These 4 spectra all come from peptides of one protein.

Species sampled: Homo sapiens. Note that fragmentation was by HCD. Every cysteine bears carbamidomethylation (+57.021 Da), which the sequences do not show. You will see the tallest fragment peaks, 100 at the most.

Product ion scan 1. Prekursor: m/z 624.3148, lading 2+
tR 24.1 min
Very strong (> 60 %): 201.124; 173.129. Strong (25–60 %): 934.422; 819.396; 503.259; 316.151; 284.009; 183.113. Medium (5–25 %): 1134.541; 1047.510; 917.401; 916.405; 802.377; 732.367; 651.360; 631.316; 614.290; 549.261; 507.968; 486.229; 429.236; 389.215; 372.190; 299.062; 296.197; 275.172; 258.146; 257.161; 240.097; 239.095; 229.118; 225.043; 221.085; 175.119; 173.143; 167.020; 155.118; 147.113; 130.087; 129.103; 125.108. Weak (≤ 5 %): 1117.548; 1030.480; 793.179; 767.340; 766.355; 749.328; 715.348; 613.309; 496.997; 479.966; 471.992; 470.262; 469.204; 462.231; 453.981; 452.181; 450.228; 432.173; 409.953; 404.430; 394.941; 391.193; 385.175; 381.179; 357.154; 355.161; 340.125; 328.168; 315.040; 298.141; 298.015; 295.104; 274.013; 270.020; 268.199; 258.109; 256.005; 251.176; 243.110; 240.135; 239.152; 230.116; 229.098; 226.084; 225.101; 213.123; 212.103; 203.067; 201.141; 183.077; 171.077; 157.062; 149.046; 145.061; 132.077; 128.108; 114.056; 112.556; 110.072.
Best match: LSLDSTQNNQK
Chance of being right: 99%
Lower-ranked matches: nothing close
Assignments: y1-H2O (129.10), y1-NH3 (130.09), y1 (147.11), a2 (173.13), b2-H2O (183.11), b2 (201.12), internal DS (203.07), internal TQ-H2O (212.10), internal LD (229.12), internal TQ (230.12), internal QN (243.11), y2-H2O (257.16), y2-NH3 (258.15), y2 (275.17), b3-H2O (296.20), internal SLD-H2O (298.14), internal SLD (316.15), internal QNN (357.15), y3-NH3 (372.19), y3 (389.22), b4 (429.24), internal DSTQ (432.17), y4-NH3 (486.23), y4 (503.26), y5-NH3 (614.29), y5 (631.32), y6 (732.37), y7-NH3 (802.38), y7 (819.40), y8-NH3 (917.40), y8 (934.42), y9-NH3 (1030.48), y9 (1047.51), y10 (1134.54)

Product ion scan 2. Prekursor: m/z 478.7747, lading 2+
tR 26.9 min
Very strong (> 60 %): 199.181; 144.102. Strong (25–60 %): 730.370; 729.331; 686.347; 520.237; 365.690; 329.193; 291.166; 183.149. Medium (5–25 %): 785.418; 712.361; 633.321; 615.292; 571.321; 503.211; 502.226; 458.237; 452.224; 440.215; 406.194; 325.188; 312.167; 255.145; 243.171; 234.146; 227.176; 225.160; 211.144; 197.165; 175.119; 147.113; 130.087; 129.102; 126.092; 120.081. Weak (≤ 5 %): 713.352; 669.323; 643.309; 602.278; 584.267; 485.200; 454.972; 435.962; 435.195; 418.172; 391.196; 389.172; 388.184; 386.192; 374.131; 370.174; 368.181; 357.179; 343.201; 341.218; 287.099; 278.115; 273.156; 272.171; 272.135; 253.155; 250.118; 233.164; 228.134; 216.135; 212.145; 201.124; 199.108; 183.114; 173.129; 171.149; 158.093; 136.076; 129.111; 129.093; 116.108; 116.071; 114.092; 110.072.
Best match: LLPINN[+0.9840]GSK
Chance of being right: 99%
Lower-ranked matches: nothing close
Assignments: y1-H2O (129.10), y1-NH3 (130.09), y1 (147.11), internal LP-CO (183.15), a2 (199.18), internal LP (211.14), internal LP iso1 (212.15), y2-H2O (216.14), b2 (227.18), internal IN (228.13), y2 (234.15), y3-H2O (273.16), internal NN[+0.9840]G (287.10), y3 (291.17), internal PIN (325.19), y7-NH3^2 (357.18), y7^2 (365.69), internal NN[+0.9840]GS (374.13), y4-H2O (388.18), y4 (406.19), internal PINN[+0.9840] (440.22), y5-H2O (502.23), y5-NH3 (503.21), y5 (520.24), internal PINN[+0.9840]GS (584.27), y6 (633.32), y7-H2O (712.36), y7-NH3 (713.35), y7 (730.37)

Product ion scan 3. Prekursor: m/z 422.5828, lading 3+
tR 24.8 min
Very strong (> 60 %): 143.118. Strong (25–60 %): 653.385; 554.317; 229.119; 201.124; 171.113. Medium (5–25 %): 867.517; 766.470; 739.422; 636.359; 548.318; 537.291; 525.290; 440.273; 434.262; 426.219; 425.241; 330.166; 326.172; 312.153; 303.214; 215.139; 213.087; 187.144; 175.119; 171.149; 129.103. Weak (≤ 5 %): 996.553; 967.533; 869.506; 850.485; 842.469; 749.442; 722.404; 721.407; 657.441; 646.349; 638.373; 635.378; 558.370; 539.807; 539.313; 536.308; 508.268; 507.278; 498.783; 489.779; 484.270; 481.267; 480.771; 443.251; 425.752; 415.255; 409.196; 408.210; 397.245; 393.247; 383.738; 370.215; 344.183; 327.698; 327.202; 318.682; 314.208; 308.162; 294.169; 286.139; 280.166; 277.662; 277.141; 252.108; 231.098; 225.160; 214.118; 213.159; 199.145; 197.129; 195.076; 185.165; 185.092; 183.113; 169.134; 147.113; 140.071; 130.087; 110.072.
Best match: AVVETLVNHRK
Chance of being right: 99%
Lower-ranked matches: nothing close
Assignments: immonium H (110.07), y1-H2O (129.10), y1-NH3 (130.09), a2 (143.12), y1 (147.11), b2 (171.11), internal VV-CO (171.15), internal LV-CO (185.17), internal TL-CO (187.14), internal TL-H2O (197.13), internal VV (199.15), internal VE-CO (201.12), internal ET-H2O (213.09), internal LV (213.16), internal VN (214.12), internal TL (215.14), internal VE (229.12), internal ET (231.10), internal NH (252.11), y4^2 (277.66), internal HR (294.17), y2 (303.21), internal VET-H2O (312.15), internal TLV (314.21), y5-NH3^2 (318.68), internal ETL-H2O (326.17), internal LVN (327.20), internal VET (330.17), internal ETL (344.18), y6^2 (383.74), internal NHR (408.21), y7-NH3^2 (425.75), y7^2 (434.26), y3 (440.27), internal VETL (443.25), y8-H2O^2 (489.78), y8^2 (498.78), internal VNHR (507.28), y4-H2O (536.31), y4-NH3 (537.29), y9-H2O^2 (539.31), y9-NH3^2 (539.81), y9^2 (548.32), y4 (554.32), y5-NH3 (636.36), y5 (653.39), y6-NH3 (749.44), y6 (766.47), y7-NH3 (850.49), y7 (867.52), y8 (996.55)

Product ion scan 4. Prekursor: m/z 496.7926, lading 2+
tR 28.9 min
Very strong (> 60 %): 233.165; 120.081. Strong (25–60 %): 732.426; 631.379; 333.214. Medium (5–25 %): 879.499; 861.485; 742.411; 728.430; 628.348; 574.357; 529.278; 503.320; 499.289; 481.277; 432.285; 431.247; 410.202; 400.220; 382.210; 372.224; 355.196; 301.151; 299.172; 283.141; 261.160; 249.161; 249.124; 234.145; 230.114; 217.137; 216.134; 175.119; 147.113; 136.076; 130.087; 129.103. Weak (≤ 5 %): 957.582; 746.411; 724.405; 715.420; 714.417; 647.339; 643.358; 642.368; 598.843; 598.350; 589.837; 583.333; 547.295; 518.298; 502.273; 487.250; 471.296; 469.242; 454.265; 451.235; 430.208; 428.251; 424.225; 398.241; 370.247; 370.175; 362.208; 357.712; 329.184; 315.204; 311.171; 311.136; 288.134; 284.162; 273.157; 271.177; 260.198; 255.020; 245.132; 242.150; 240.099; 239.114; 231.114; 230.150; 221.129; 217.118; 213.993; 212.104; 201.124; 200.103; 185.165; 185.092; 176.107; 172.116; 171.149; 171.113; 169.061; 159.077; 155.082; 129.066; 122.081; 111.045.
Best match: IFTGAAVVSK
Chance of being right: 99%
Lower-ranked matches: nothing close
Assignments: immonium F (120.08), internal GA (129.07), y1-H2O (129.10), y1-NH3 (130.09), y1 (147.11), internal TG (159.08), internal AV (171.11), internal GAA (200.10), internal TGA-H2O (212.10), y2-H2O (216.13), y2-NH3 (217.12), internal FT-CO (221.13), internal TGA (230.11), internal FT-H2O (231.11), a2 (233.17), y2 (234.15), internal AAV (242.15), internal FT (249.12), b2 (261.16), internal GAAV (299.17), internal TGAA (301.15), y3-H2O (315.20), y3 (333.21), y8-H2O^2 (357.71), b3 (362.21), y9-H2O^2 (431.25), y4 (432.29), y5 (503.32), y6 (574.36), y7 (631.38), b7-H2O (642.37), y8-H2O (714.42), y8 (732.43), y9-H2O (861.49), y9 (879.50)

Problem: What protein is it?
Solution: Sorting nexin-1 (SNX1, Q13596).

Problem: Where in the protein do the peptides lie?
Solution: IFTGAAVVSK (46-55), LLPINNGSK (65-73), LSLDSTQNNQK (96-106), AVVETLVNHRK (328-338).

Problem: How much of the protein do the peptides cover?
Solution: Coverage: 41 of 522 residues, 8%.